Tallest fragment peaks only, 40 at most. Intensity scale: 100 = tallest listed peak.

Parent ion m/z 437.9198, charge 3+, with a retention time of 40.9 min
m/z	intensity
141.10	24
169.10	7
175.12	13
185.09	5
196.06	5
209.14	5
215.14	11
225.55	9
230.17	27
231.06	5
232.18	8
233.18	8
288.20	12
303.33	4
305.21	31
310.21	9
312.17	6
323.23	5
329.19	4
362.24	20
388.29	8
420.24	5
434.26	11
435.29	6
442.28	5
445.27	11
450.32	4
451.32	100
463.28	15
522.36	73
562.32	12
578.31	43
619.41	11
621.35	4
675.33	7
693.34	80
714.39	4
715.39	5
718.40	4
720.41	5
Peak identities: 451.32 -> y1 +K[TMTpro]; 522.36 -> y2 +A; 619.41 -> y3 +P; 310.21 -> y3^2+; 362.24 -> b1 +[TMTpro]-G; 463.28 -> b2 +T; 578.31 -> b3 +D; 693.34 -> b4 +D; 445.27 -> b2-18; 675.33 -> b4-18; 435.29 -> a2; 141.10 -> internal PA-28; 169.10 -> internal PA; 231.06 -> internal DD; 305.21 -> whole tag
Leading candidate: [TMTpro]-GTDDPAK[TMTpro], firm
Molecular formula: C44[13C]14H96N10[15N]4O19
Explained intensity: 70%
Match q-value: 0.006

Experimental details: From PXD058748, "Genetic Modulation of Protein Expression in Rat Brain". The sample is from Rattus norvegicus. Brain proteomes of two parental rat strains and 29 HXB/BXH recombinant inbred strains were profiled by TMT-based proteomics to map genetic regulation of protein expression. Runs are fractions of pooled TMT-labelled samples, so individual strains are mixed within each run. Sample details: material: whole brain. The digesting enzyme was trypsin. These are HCD spectra acquired on Orbitrap Fusion.